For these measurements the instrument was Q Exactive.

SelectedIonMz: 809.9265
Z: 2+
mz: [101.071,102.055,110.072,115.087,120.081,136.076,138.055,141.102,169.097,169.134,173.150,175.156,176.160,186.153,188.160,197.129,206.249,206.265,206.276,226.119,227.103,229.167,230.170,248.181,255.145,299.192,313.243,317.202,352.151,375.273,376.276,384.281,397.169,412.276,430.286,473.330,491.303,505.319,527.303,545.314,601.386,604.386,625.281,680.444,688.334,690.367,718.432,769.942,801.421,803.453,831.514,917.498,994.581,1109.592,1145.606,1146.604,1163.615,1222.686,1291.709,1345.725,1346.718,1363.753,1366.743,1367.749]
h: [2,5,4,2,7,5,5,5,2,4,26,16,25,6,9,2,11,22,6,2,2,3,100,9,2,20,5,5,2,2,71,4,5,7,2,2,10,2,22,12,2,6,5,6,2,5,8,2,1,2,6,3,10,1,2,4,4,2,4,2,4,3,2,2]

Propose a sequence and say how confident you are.
1) (+229.16)-S(+79.97)LDYLNLDK(+229.16) - confident

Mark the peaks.
136.076	immonium Y
230.170	intact tag
376.276	y1
397.169	b1
412.276	b2-H3PO4
491.303	y2
527.303	b3-H3PO4
604.386	y3
625.281	b3
690.367	b4-H3PO4
718.432	y4
801.421	prec-NH3++
803.453	b5-H3PO4
831.514	y5
917.498	b6-H3PO4
994.581	y6
1145.606	b8-H3PO4
1222.686	y8

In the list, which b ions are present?
b1 and b3.

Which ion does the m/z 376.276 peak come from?
The signal at m/z 376.276 corresponds to y1, namely the last residue (K), charge 1+.